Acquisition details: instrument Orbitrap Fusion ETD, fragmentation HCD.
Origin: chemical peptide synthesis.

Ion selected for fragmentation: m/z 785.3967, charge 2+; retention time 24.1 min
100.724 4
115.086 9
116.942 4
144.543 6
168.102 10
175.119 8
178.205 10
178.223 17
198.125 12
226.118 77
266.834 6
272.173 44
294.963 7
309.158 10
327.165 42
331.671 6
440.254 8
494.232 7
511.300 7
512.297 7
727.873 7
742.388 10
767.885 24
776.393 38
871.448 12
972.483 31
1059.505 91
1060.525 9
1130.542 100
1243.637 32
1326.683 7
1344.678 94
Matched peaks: 175.12 is y1 | 198.13 is a2 | 226.12 is b2 | 272.17 is y2 | 309.16 is b3-H2O | 327.17 is b3 | 440.25 is b4 | 511.30 is b5 | 727.87 is y13-H2O 2+ | 742.39 is y6 | 776.39 is prec-H2O 2+ | 871.45 is y7 | 972.48 is y8 | 1059.51 is y9 | 1060.53 is y9 iso1 | 1130.54 is y10 | 1243.64 is y11 | 1326.68 is y12-H2O | 1344.68 is y12
Assignment: PQTLASTEQNEVPR
Confidence: secure
Modifications: none
Formula: C65H108N20O25
Theoretical neutral mass: 1568.7794 Da
Backbone bonds with an ion: 9 of 13
Neutral mass: 1568.779 Da
Termini: one end was not made by the enzyme
Residues the ladder does not order: P1-Q2, Q9-V12